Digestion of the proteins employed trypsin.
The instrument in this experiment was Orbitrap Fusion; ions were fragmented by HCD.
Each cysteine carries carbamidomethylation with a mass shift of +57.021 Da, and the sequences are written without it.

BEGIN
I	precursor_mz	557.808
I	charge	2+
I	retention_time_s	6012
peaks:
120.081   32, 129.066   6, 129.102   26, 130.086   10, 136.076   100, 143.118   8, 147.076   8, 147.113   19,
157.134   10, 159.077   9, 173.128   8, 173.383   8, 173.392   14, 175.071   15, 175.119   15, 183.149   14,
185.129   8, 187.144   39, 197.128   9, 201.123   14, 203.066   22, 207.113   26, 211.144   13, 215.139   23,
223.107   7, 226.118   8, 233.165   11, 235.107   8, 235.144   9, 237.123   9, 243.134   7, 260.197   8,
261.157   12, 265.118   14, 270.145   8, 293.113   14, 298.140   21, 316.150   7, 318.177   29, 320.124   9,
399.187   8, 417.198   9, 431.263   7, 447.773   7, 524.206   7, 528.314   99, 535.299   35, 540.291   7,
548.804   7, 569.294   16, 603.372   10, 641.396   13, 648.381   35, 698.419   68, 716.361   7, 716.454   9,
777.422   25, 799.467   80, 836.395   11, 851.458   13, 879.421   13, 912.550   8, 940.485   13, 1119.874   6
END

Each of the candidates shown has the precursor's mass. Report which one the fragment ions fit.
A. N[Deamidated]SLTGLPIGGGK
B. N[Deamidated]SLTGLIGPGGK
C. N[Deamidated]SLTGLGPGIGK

A, i.e. N[Deamidated]SLTGLPIGGGK.

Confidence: very strong, 98%
Interpreted peaks:
y1-H2O	129.102
y1-NH3	130.086
y1	147.113
a2	175.071
b2	203.066
y3	261.157
b3-H2O	298.140
b3	316.150
y4	318.177
b4-H2O	399.187
b4	417.198
y5	431.263
y10-H2O++	447.773
y6	528.314
parent-H2O++	548.804
b6-H2O	569.294
y7	641.396
y8	698.419
y9	799.467
y10	912.550